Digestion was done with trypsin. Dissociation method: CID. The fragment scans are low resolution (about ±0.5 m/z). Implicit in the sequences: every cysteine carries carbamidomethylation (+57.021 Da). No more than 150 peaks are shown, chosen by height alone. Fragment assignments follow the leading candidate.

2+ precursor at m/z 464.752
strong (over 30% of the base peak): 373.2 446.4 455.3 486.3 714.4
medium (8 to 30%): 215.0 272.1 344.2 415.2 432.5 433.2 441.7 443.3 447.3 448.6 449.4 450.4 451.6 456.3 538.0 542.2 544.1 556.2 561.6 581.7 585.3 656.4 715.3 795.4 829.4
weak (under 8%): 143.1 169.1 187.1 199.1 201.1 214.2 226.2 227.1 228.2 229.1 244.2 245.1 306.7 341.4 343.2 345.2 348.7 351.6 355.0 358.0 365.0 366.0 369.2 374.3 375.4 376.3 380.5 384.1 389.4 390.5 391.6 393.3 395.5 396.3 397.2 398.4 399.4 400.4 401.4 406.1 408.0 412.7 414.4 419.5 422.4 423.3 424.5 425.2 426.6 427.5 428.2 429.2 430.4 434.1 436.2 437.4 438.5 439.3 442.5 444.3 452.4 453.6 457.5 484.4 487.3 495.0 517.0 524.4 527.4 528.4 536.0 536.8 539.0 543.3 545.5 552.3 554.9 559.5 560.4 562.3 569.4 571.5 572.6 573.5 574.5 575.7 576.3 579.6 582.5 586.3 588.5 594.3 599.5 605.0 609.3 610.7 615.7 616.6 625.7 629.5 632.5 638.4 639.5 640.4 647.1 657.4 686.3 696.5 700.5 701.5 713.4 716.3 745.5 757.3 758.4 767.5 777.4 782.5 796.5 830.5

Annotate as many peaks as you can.
187.1 [a2], 215.0 [b2], 344.2 [b3], 373.2 [y3], 374.3 [y3 isotope], 415.2 [y7++ or a4], 425.2 [b4-H2O], 443.3 [b4], 444.3 [b4 isotope], 455.3 [precursor-H2O++], 486.3 [y4], 487.3 [y4 isotope], 556.2 [b5], 585.3 [y5], 586.3 [y5 isotope], 714.4 [y6], 715.3 [y6 isotope], 829.4 [y7], 830.5 [y7 isotope]

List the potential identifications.
VDEVIPEK - 99%

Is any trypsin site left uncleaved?
None.